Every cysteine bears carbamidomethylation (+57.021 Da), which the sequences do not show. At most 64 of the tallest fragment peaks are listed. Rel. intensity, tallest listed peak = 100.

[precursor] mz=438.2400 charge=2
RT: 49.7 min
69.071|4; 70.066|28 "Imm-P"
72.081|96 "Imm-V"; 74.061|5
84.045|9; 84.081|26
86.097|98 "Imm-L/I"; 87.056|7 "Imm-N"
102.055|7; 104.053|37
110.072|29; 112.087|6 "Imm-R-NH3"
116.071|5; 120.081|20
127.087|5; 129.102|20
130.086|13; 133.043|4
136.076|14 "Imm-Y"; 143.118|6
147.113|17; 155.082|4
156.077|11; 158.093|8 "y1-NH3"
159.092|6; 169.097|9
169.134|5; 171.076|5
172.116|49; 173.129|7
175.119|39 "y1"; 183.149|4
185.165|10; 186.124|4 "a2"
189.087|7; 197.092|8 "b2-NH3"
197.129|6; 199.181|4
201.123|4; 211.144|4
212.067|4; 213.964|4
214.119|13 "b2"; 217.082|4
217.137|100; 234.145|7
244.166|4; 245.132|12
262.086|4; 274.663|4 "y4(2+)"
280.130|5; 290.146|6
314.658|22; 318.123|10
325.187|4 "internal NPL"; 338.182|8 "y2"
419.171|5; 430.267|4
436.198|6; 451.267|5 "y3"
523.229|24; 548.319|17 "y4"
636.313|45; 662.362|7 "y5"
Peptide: VNNPLYR [99%]
Formula: C39H62N12O11 | Explained intensity: 38% | Bond coverage: 5 of 6 | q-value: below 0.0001 | Precursor neutral mass: 874.465 Da | Order taken from the database: V1-N2

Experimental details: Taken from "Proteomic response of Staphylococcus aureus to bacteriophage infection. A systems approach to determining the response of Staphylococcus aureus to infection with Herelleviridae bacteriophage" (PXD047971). Species sampled: Staphylococcus aureus. Experimental condition: strain: SA191REV (sequence type 239); material: cells; medium: LB. Protease for the digest: trypsin. Note that the instrument was Q Exactive HF.